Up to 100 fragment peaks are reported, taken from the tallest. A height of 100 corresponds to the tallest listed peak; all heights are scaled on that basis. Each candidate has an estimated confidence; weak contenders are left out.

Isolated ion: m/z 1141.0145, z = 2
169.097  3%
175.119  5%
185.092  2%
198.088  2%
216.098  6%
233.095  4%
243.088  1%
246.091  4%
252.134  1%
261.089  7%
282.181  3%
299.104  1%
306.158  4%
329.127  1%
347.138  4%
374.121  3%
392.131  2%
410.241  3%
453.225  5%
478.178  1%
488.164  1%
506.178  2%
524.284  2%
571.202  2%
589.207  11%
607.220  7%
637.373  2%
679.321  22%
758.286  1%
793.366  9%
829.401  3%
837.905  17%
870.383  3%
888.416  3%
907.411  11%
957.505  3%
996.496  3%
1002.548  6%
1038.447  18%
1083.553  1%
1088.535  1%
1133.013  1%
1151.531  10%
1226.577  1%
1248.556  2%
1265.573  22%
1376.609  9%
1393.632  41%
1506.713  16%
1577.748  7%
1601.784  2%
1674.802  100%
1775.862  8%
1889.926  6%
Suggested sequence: EMMNTPAIQNLMNNPEFMR - confident
Modified residues: none | Monoisotopic mass: 2280.0160 Da | Bonds covered: 16 of 18 | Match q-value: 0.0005
Ion assignments: y14 1674.80, y11 1393.63, y5 679.32, y10 1265.57, y8 1038.45, y14(2+) 837.91, y12 1506.71, y7 907.41, b5-H2O 589.21, y9 1151.53, y6 793.37, y11-NH3 1376.61, y15 1775.86, y13 1577.75, b2 261.09, b5 607.22, int(NT) 216.10, y1 175.12, y3 453.23, int(MNT) 347.14, a2 233.10, int(MN) 246.09, y2 306.16, int(PA) 169.10, b8-H2O 870.38, b3-H2O 374.12, int(PAIQ) 410.24, int(PAI) 282.18, y14-NH3(2+) 829.40, b4 506.18, b3 392.13, int(PAIQN) 524.28, y10-NH3 1248.56, int(NT-H2O) 198.09, b7-NH3 758.29, int(MNT-H2O) 329.13, a4 478.18, b4-H2O 488.16

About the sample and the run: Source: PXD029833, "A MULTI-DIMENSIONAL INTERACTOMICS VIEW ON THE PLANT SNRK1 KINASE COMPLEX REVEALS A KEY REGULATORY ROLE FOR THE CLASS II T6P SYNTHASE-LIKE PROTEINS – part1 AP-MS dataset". The analysed material came from Arabidopsis thaliana. Cleavage enzyme: trypsin.